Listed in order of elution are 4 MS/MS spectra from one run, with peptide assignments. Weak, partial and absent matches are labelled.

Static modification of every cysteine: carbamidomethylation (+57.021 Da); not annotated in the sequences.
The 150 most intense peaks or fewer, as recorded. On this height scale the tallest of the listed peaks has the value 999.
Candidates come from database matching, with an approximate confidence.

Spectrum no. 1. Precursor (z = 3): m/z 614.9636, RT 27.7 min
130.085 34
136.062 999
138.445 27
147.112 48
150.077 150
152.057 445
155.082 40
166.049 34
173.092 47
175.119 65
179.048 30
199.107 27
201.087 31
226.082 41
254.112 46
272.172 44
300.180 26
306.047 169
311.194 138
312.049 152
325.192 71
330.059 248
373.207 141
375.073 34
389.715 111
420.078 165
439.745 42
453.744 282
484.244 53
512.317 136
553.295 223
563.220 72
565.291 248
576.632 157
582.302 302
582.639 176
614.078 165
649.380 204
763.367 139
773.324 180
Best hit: LRLEHEQASQPT(ph)PEK, probability 0.95
Labelled peaks: 582.302 [p-H3PO4^3] | 453.744 [b7^2] | 553.295 [y5-H3PO4] | 649.380 [b5] | 582.639 [p-H3PO4^3 iso1] | 373.207 [y3] | 512.317 [b4] | 389.715 [b6^2] | 325.192 [b5^2] | 484.244 [y9-H3PO4^2] | 147.112 [y1] | 130.085 [y1-NH3]

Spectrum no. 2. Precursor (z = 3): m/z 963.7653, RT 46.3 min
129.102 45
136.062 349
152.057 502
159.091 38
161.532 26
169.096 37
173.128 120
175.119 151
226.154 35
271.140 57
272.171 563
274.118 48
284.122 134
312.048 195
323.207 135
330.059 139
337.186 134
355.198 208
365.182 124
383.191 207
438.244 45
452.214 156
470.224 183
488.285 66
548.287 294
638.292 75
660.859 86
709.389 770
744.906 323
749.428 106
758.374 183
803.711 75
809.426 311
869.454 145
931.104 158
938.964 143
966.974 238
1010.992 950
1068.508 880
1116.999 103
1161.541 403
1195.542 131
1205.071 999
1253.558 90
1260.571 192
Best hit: (pyro)-QATVSWDSGGSDEAPPKPSRPGYPS(ph)PR, probability 0.95
Labelled peaks: 1205.071 [y23-H3PO4^2] | 1010.992 [y20-H3PO4^2] | 1068.508 [y21-H3PO4^2] | 709.389 [y13-H3PO4^2] | 272.171 [y2] | 1161.541 [y22-H3PO4^2] | 744.906 [y14-H3PO4^2] | 809.426 [y15-H3PO4^2] | 548.287 [y10-H3PO4^2] | 355.198 [a4] | 383.191 [b4] | 1260.571 [b25-H3PO4^2] | 758.374 [y13^2] | 470.224 [b5] | 931.104 [p-H3PO4^3] | 452.214 [b5-H2O] | 175.119 [y1] | 938.964 [y18-H3PO4^2] | 323.207 [PPK internal] | 284.122 [b3] | 365.182 [b4-H2O] | 660.859 [y12-H3PO4^2] | 638.292 [b6-H2O] | 274.118 [SW internal] | 438.244 [y4-H3PO4] | 159.091 [W immonium] | 169.096 [AP internal] | 226.154 [PK internal]

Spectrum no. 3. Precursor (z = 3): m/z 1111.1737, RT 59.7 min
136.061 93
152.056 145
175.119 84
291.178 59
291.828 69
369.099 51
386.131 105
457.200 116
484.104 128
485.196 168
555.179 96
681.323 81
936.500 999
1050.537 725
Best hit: SNS(ph)DVTISDIDAEDVLDQNAVNPNTGAALHR, probability 0.30; alternatively S(ph)NSDVTISDIDAEDVLDQNAVNPNTGAALHR, probability 0.25
Labelled peaks for the first candidate: 936.500 [y9] | 1050.537 [y10] | 485.196 [b5-H3PO4] | 484.104 [b4] | 386.131 [b4-H3PO4] | 175.119 [y1]

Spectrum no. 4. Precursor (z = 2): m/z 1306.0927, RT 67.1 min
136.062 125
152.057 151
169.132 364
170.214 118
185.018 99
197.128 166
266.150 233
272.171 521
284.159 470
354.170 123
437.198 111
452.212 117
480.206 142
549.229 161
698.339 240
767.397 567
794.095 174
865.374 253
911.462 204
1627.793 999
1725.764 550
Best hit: EGDPVSLSTPLETEFGSPSELS(ph)PR, probability 0.55
Labelled peaks: 1627.793 [y15-H3PO4] | 767.397 [y7-H3PO4] | 1725.764 [y15] | 272.171 [y2] | 284.159 [PVS internal] | 169.132 [PV-CO internal] | 865.374 [y7] | 698.339 [b7] | 266.150 [PVS-H2O internal] | 911.462 [y9-H3PO4] | 197.128 [PV internal] | 480.206 [b5-H2O]

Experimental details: The sample originates from Homo sapiens. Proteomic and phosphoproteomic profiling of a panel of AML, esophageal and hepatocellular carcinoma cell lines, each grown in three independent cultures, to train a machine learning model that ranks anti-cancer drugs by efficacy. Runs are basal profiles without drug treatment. Experimental condition: material: cancer cell line. Enzyme used for proteolysis: trypsin. The measurements were made on Q Exactive Plus.